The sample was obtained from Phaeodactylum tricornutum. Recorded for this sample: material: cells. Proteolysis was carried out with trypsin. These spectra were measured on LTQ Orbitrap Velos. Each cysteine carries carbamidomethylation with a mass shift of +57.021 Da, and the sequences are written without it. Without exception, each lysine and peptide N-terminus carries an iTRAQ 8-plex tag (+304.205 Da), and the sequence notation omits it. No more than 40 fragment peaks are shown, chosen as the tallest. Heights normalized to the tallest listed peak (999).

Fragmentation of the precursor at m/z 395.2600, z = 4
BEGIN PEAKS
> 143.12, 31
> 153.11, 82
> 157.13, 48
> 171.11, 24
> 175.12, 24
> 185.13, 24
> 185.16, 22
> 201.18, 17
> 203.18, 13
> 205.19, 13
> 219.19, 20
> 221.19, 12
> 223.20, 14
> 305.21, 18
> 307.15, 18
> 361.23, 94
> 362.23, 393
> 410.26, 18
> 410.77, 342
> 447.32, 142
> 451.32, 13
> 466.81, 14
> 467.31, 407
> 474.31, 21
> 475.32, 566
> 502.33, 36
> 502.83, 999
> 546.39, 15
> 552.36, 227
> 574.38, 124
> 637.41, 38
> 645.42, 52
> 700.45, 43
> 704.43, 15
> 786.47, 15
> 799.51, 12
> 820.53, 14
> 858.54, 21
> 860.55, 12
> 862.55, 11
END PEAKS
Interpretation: GLVALVNKR, secure, 99%
Formula: C57[13C]14H128N20[15N]2O17
Calculated monoisotopic mass: 1577.0238 Da
Share of listed intensity explained: 88%
Backbone bonds with an ion: 7 of 8
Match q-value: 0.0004
Source protein: 30S ribosomal protein S15 (PTTT1_LOCUS47461, A0A8J9SE91)
Precursor neutral mass: 1577.011 Da
Order taken from the database: N7-K8
Fragment matches: 175.12 y1 +R, 361.23 y3 2+ +NK, 820.53 y4 +V, 410.77 y4 2+, 467.31 y5 2+ +L, 502.83 y6 2+ +A, 552.36 y7 2+ +V, 362.23 b1 +G, 475.32 b2 +L, 574.38 b3 +V, 645.42 b4 +A, 704.43 y3-NH3, 447.32 a2, 546.39 a3, 143.12 int(VA-CO), 157.13 int(AL-CO), 171.11 int(VA), 185.13 int(AL), 305.21 tag ion